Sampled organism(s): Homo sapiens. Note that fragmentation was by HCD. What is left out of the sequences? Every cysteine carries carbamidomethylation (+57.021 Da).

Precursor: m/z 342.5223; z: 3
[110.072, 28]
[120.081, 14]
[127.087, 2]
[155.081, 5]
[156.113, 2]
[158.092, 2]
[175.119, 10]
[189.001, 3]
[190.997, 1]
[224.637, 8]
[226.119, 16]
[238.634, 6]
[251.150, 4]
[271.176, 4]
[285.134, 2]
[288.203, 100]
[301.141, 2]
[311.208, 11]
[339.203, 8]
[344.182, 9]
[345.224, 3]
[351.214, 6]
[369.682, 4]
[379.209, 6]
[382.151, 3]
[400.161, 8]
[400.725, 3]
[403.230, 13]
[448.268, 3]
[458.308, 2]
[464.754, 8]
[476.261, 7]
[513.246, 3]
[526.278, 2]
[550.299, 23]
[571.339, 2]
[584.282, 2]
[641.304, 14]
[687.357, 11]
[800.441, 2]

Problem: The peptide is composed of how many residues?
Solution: Residue count: 9.

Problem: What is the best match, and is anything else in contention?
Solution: PGALHFDLR (confident, 99%)

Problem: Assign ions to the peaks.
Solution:
mz,ion
110.072,imm. H
120.081,imm. F
127.087,a2
155.081,b2
158.092,y1-NH3
175.119,y1
226.119,b3
238.634,b5^2+
251.150,int(LH)
271.176,y2-NH3
285.134,int(HF)
288.203,y2
311.208,a4
339.203,b4
344.182,y5^2+
369.682,b7^2+
379.209,int(GALH)
400.161,int(HFD)
400.725,y6^2+
403.230,y3
448.268,a5
464.754,y8^2+
476.261,b5
513.246,int(LHFD)
550.299,y4
687.357,y5
800.441,y6

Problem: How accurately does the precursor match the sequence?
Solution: The calculated m/z is 342.5224, so the error is -0.3 ppm.